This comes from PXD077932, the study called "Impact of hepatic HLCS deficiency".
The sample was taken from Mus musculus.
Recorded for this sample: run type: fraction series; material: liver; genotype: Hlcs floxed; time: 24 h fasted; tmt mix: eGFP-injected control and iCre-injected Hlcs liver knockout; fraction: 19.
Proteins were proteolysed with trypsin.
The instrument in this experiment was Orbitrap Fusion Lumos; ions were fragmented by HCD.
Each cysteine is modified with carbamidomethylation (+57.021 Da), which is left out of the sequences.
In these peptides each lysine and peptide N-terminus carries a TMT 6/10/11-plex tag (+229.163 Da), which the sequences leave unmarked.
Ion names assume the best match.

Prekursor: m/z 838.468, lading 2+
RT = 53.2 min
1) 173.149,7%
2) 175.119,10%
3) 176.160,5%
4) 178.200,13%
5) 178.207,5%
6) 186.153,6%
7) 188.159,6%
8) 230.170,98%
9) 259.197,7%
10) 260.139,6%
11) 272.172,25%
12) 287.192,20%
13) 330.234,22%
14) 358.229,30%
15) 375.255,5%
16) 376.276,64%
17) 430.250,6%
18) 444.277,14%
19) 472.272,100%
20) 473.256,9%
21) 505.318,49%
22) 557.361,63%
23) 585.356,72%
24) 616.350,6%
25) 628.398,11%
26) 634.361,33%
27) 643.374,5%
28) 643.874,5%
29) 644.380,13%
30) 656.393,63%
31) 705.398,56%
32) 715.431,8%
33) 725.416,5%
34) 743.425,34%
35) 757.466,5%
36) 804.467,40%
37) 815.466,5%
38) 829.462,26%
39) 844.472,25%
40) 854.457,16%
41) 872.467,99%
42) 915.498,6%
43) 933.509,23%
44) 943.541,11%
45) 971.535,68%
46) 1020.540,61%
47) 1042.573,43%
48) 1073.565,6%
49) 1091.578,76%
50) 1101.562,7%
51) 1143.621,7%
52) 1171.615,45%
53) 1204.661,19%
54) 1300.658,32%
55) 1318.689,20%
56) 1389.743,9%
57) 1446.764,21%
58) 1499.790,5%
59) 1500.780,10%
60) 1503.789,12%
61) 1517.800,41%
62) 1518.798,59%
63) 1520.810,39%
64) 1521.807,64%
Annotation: 376.276 -> y1 +K | 505.318 -> y2 +E | 634.361 -> y3 +E | 705.398 -> y4 +A | 804.467 -> y5 +V | 933.509 -> y6 +E | 1020.540 -> y7 +S | 1091.578 -> y8 +A | 1204.661 -> y9 +I | 1389.743 -> y11 +AN | 287.192 -> b1 +G | 358.229 -> b2 +A | 472.272 -> b3 +N | 585.356 -> b4 +I | 656.393 -> b5 +A | 743.425 -> b6 +S | 872.467 -> b7 +E | 971.535 -> b8 +V | 1042.573 -> b9 +A | 1171.615 -> b10 +E | 1300.658 -> b11 +E | 616.350 -> y3-H2O | 915.498 -> y6-H2O | 1073.565 -> y8-H2O | 725.416 -> b6-H2O | 854.457 -> b7-H2O | 259.197 -> a1 | 330.234 -> a2 | 444.277 -> a3 | 557.361 -> a4 | 628.398 -> a5 | 715.431 -> a6 | 844.472 -> a7 | 943.541 -> a8 | 1143.621 -> a10 | 829.462 -> p-H2O 2+ | 230.170 -> cleaved tag
Top hit: GANIASEVAEEK (very high, 99%)
Formula: C66[13C]8H124N16[15N]2O25; Calculated monoisotopic mass: 1674.9194 Da; Measured neutral mass: 1674.921 Da; Peptide ends: one end was not made by the enzyme; Residues the ladder does not order: none